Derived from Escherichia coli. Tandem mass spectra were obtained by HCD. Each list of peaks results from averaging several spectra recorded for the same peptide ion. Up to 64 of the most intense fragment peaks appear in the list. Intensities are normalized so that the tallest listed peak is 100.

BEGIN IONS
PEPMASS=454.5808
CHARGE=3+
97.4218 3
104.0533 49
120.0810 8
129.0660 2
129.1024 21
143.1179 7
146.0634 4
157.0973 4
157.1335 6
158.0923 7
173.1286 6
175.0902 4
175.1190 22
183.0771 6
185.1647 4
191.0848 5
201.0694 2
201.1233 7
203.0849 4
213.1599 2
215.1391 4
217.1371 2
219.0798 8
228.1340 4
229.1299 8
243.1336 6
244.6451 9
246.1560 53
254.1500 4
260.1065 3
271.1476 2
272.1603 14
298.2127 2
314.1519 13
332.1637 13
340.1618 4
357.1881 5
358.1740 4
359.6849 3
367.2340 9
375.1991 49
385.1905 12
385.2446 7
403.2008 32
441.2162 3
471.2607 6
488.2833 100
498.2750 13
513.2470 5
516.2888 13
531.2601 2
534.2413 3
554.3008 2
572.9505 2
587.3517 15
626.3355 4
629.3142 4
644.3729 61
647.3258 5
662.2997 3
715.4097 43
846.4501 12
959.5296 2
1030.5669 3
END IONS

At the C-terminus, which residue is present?
The residue is arginine (R).

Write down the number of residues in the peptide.
13 residues in total.

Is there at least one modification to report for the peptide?
No modifications to list.

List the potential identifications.
MSIAIMAGVLEAR
ID confidence: confident, 99%

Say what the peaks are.
immonium M (104.0533); internal-AG (129.0660); internal-GV-28 (129.1024); internal-GV (157.0973); y1-17 (158.0923); internal-SI-28 (173.1286); internal-MA-28 (175.0902); y1 (175.1190); internal-VL-28 (185.1647); a2 (191.0848); b2-18 (201.0694); internal-SI (201.1233); internal-MA (203.0849); internal-VL (213.1599); internal-LE-28 (215.1391); b2 (219.0798); internal-AGV (228.1340); y2-17 (229.1299); internal-LE (243.1336); y4(2+) (244.6451); y2 (246.1560); internal-SIA-18 (254.1500); internal-MAG (260.1065); internal-SIA (272.1603); internal-IAI (298.2127); b3-18 (314.1519); b3 (332.1637); y3-18 (357.1881); y3-17 (358.1740); y3 (375.1991); b4-18 (385.1905); internal-SIAI (385.2446); b4 (403.2008); y4-17 (471.2607); y4 (488.2833); b5-18 (498.2750); b5 (516.2888); y5 (587.3517); b6-18 (629.3142); y6 (644.3729); b6 (647.3258); y7 (715.4097); y8 (846.4501); y9 (959.5296); y10 (1030.5669)

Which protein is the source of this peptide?
Bifunctional aspartokinase/homoserine dehydrogenase 1 (thrA, P00561), residues 129 to 141.

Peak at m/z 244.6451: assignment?
The signal at m/z 244.6451 corresponds to y4(2+), namely the last 4 residues (LEAR), charge 2+.